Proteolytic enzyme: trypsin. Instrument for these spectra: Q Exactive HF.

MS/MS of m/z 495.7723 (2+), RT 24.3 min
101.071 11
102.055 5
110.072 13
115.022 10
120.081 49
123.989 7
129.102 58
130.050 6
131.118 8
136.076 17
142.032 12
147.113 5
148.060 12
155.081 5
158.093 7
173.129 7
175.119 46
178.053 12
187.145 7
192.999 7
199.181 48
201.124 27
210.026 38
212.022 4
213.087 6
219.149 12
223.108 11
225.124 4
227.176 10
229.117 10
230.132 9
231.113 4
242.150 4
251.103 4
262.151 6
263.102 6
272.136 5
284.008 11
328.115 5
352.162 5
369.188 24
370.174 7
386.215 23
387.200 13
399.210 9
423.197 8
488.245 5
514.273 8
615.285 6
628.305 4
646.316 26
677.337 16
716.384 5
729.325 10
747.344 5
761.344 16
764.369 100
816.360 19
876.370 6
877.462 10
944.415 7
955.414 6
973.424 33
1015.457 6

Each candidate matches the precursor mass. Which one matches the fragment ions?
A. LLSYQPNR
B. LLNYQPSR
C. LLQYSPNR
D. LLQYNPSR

Candidate A. Series b and y, matched ions: 7 for A, 5 for B, 5 for C and 5 for D.

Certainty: 0.99
Fragment assignments: 764.369 = y6, 199.181 = a2, 175.119 = y1, 369.188 = y3-NH3, 386.215 = y3, 136.076 = Y immonium, 677.337 = y5, 101.071 = Q immonium, 227.176 = b2, 877.462 = y7, 514.273 = y4, 158.093 = y1-NH3, 747.344 = y6-NH3, 272.136 = y2-NH3